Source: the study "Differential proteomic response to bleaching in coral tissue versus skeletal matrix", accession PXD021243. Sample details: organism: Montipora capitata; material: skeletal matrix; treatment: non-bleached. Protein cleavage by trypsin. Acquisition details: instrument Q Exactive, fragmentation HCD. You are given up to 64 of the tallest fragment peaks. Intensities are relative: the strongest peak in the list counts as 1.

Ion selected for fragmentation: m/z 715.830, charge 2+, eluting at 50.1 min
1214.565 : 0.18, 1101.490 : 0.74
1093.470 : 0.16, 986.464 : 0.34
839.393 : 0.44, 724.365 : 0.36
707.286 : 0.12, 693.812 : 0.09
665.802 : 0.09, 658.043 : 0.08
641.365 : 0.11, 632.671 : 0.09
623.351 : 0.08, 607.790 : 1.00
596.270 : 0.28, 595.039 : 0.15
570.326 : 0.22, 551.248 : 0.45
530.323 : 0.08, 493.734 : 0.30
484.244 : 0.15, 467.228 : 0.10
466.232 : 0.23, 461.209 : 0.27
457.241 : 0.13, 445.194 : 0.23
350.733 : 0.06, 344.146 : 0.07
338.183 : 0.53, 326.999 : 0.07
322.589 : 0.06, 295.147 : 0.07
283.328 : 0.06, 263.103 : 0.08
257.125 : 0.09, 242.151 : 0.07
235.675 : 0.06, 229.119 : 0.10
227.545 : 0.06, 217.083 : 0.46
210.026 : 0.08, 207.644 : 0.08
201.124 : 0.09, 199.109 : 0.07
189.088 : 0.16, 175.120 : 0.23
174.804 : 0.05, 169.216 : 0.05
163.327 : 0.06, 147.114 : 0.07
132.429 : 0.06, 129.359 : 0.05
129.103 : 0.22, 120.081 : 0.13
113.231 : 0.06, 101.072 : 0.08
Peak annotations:
607.790,y9^2
1101.490,y8
338.183,y2
217.083,b2
551.248,y8^2
839.393,y6
724.365,y5
986.464,y7
493.734,y7^2
596.270,y4
175.120,y1
445.194,b4
1214.565,y9
1093.470,b9
189.088,a2
120.081,imm F
707.286,b6
467.228,y3
229.119,int(DI)
201.124,int(DI-CO)
263.103,int(DF)
344.146,int(DID)
Interpretation: TDIDFDKEEYR 99%
PTMs: none
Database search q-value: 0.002
Order taken from the database: T1-D2